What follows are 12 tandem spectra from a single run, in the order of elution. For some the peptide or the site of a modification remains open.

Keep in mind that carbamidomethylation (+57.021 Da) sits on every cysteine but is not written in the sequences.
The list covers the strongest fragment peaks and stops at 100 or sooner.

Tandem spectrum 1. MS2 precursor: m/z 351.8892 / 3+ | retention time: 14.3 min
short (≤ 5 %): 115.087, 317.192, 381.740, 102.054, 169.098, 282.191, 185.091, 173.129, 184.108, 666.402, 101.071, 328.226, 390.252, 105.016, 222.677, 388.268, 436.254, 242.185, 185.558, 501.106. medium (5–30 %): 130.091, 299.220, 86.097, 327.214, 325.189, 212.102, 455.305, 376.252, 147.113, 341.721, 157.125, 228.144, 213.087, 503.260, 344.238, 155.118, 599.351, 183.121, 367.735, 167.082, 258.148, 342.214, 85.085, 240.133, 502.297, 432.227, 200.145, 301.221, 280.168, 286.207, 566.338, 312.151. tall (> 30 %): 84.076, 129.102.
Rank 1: RAVKPNLQK
Assignment confidence: secure, 99%
Matched peaks:
86.097: imm L/I
101.071: imm Q
129.102: y1-H2O
147.113: y1
228.144: b2
258.148: y2-NH3
299.220: a3
325.189: b6-NH3++
327.214: b3
390.252: b7++
455.305: b4
502.297: y4
599.351: y5
666.402: b6

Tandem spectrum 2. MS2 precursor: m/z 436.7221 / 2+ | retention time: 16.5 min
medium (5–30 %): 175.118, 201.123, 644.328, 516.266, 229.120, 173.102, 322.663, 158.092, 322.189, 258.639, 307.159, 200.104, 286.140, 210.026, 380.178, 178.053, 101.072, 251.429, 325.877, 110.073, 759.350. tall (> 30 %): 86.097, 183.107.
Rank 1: LDGAGHFR
Assignment confidence: secure, 99%
Matched peaks:
86.097: imm L/I
110.073: imm H
158.092: y1-NH3
175.118: y1
201.123: a2
229.120: b2
258.639: y4++
286.140: b3
322.189: y2
322.663: y6++
380.178: y7++
516.266: y4
644.328: y6
759.350: y7

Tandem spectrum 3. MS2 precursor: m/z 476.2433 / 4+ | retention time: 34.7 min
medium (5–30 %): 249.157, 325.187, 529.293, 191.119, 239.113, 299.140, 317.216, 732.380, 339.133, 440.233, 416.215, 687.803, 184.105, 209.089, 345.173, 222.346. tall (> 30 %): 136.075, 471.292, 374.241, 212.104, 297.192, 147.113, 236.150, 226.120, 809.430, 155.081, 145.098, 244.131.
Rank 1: ATDKIYYTHSNHPGGLK
Assignment confidence: probable, 90%
Matched peaks:
136.075: imm Y
145.098: a2
147.113: y1
155.081: b2-H2O
212.104: int PGG
236.150: y5++
239.113: int TH
244.131: int DK
317.216: y3
325.187: int PGGL
374.241: y4
416.215: b4
471.292: y5
529.293: b5
809.430: y8

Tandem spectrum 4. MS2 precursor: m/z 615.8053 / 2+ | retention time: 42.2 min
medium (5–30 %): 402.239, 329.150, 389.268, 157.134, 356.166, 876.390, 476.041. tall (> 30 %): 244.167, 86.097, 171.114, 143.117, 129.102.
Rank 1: VAIAEQMEDPK
Assignment confidence: probable, 90%
Matched peaks:
86.097: imm L/I
129.102: y1-H2O
143.117: a2
171.114: b2
244.167: y2
876.390: y7

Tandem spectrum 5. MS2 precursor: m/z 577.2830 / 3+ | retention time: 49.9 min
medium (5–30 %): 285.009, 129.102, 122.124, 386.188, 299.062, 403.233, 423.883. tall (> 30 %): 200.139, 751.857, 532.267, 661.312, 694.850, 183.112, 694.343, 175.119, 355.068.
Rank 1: NLDAREEQLEEVER
Assignment confidence: probable, 90%
Matched peaks:
175.119: y1
200.139: a2
403.233: y3
532.267: y4
661.312: y5
694.343: y11++
694.850: y11++ isotope
751.857: y12++

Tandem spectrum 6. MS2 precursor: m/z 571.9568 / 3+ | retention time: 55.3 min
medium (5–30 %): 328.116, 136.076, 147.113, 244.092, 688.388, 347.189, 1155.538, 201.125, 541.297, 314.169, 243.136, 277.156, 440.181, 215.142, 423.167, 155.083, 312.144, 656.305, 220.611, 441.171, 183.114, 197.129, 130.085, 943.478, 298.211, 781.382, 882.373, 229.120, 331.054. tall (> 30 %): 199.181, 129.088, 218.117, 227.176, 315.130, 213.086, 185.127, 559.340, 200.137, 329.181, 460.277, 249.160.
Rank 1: LLAGADPDDGTEVIEAK
Assignment confidence: secure, 99%
Matched peaks:
130.085: y1-NH3
147.113: y1
185.127: int LA
199.181: a2
200.137: y2-H2O
201.125: y2-NH3
213.086: int DP
227.176: b2
229.120: int EV
244.092: int GAD
298.211: b3
314.169: int IEA
315.130: int AGAD
328.116: int DPD
329.181: y3-H2O
347.189: y3
460.277: y4
541.297: b6
559.340: y5
688.388: y6
943.478: y9-H2O
1155.538: b12

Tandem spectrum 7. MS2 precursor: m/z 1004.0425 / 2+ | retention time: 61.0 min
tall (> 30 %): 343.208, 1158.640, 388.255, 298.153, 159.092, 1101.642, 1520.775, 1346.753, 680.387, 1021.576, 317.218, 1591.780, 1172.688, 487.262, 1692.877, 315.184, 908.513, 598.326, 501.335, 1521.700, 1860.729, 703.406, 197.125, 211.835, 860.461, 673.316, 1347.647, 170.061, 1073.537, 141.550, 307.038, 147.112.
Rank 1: KWTASSSSAVPTTTTLAGLK
Assignment confidence: favoured, 80%
Runners-up: WKTASSSSAVPTTTTLAGLK (outside chance, 5%)
Matched peaks under the best match:
147.112: y1
159.092: imm W
298.153: b2-NH3
315.184: b2
317.218: y3
388.255: y4
487.262: b4
501.335: y5
1101.642: y11
1172.688: y12
1346.753: y14
1692.877: y18
Probable second peptide in the scan: GTDASQYQHLLDTVHPAR, charge 2, m/z 1005.00; its peaks: y3 343.208, y6 680.387, y9 1021.576, y10 1158.640

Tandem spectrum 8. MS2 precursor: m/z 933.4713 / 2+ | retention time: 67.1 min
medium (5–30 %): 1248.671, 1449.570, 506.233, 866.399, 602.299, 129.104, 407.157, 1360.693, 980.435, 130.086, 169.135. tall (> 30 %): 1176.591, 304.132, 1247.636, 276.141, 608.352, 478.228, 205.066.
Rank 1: TTM(+15.99)GVLAPVNEEFLNSK
Assignment confidence: probable, 90%
Matched peaks:
129.104: y1-H2O
130.086: y1-NH3
304.132: int M(+15.99)GV
407.157: b4
506.233: b5
1176.591: y10
1247.636: y11
1360.693: y12

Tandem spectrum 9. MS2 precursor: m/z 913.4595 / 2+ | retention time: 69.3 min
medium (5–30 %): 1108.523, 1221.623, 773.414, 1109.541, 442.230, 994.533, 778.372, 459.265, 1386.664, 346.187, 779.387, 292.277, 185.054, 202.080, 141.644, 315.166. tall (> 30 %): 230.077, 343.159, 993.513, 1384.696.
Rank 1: DNLVYIDGYSQVINGR
Assignment confidence: secure, 99%
Matched peaks:
202.080: a2
230.077: b2
315.166: a3
343.159: b3
346.187: y3
442.230: b4
459.265: y4
773.414: y7
993.513: y9
1108.523: y10
1221.623: y11
1384.696: y12

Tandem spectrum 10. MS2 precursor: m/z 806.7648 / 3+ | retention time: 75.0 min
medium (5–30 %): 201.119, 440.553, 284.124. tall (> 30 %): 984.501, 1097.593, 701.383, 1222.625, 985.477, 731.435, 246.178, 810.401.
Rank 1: LSDGTKVPGEIVGADTFSDIAVVK
Assignment confidence: probable, 90%
Matched peaks:
201.119: b2
246.178: y2
284.124: int PGE
701.383: b7
731.435: y7
984.501: b10
1097.593: b11
1222.625: y12

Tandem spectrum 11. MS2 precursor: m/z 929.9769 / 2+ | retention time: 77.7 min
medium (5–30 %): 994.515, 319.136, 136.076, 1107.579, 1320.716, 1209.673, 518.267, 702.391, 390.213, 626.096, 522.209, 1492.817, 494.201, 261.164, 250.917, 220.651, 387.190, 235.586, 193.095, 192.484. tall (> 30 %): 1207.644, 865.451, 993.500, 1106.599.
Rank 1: GYFGNITLQYALQQSR
Assignment confidence: uncertain, 50%
Runners-up: GYFGNITIQYALQQSR (uncertain, 50%)
Matched peaks under the best match:
136.076: imm Y
193.095: a2
390.213: y3
518.267: y4
522.209: b5-NH3
702.391: y6
865.451: y7
993.500: y8
994.515: b9
1106.599: y9
1207.644: y10
1320.716: y11

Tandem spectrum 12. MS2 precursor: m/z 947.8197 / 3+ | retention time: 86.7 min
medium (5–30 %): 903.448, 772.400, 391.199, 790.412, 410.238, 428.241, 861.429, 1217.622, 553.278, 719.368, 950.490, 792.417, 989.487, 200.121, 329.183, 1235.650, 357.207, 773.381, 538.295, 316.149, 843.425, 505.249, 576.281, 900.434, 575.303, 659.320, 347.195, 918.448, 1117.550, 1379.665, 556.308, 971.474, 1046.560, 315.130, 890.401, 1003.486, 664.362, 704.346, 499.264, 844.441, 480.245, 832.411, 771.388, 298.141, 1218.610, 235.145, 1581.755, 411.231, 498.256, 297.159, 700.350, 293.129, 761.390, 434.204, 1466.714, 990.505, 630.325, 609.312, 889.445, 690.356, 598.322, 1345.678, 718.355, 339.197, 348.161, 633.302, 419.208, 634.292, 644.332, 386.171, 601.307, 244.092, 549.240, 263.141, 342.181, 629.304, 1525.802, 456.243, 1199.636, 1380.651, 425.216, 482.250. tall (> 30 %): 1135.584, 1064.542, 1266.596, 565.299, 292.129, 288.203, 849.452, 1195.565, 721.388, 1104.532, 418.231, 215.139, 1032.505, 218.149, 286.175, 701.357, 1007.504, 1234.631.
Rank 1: TIAAAQYAAGADIVYQVAGGTGAGVFAEAK
Assignment confidence: secure, 99%
Matched peaks:
215.139: b2
218.149: y2
235.145: int VY-CO
244.092: int GAD
263.141: int VY
286.175: b3
292.129: int QY
315.130: int AGAD
329.183: y3-H2O
339.197: b4-H2O
347.195: y3
357.207: b4
391.199: int VYQ
410.238: b5-H2O
418.231: y4
434.204: int AAQY
538.295: b6-H2O
556.308: b6
565.299: y5
609.312: y14-NH3++
664.362: y6
701.357: b7-H2O
719.368: b7
721.388: y7
772.400: b8-H2O
773.381: b8-NH3
790.412: b8
792.417: y8
832.411: y9-NH3
843.425: b9-H2O
849.452: y9
861.429: b9
918.448: y19-NH3++
950.490: y10
989.487: b11
990.505: y11-NH3
1007.504: y11
1064.542: y12
1104.532: b12
1117.550: y13-H2O
1135.584: y13
1217.622: b13
1234.631: y14
1345.678: y15-NH3

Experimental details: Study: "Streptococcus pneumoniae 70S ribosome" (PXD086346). The sample originates from Streptococcus pneumoniae TIGR4. Experimental condition: strain: TIGR4; material: purified 70S ribosome; genotype: wild type; extract: in-gel trypsin digest, three gel slices. Digested with trypsin. Data acquired on Q Exactive HF.